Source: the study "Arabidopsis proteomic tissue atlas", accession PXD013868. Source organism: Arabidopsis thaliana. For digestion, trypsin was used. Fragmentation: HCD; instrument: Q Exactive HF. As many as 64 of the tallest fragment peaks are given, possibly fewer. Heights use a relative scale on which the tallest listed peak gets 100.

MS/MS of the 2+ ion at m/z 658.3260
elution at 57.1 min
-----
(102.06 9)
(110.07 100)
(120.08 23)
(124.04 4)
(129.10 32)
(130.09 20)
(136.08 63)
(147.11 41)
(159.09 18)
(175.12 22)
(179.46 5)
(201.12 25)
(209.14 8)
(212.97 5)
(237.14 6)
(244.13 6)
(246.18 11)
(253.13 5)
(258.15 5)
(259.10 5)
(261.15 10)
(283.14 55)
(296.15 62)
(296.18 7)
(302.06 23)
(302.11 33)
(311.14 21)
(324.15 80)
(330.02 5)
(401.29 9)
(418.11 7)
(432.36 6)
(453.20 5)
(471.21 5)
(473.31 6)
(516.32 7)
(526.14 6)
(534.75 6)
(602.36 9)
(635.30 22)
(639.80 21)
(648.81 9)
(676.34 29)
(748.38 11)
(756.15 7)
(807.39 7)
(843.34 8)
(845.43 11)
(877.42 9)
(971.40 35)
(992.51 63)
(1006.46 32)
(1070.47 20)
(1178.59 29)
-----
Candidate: HWFQDEQVVK (99%)
Modified residues: none
Intensity explained: 54%
Order not shown by the fragments: Q4-D5
Explained peaks: 102.06 [Imm-E]; 110.07 [Imm-H]; 120.08 [Imm-F]; 129.10 [y1-H2O]; 130.09 [y1-NH3]; 147.11 [y1]; 159.09 [Imm-W]; 246.18 [y2]; 296.15 [a2]; 324.15 [b2]; 453.20 [b3-H2O]; 471.21 [b3]; 473.31 [y4]; 602.36 [y5]; 843.34 [b6]; 845.43 [y7]; 971.40 [b7]; 992.51 [y8]; 1070.47 [b8]; 1178.59 [y9]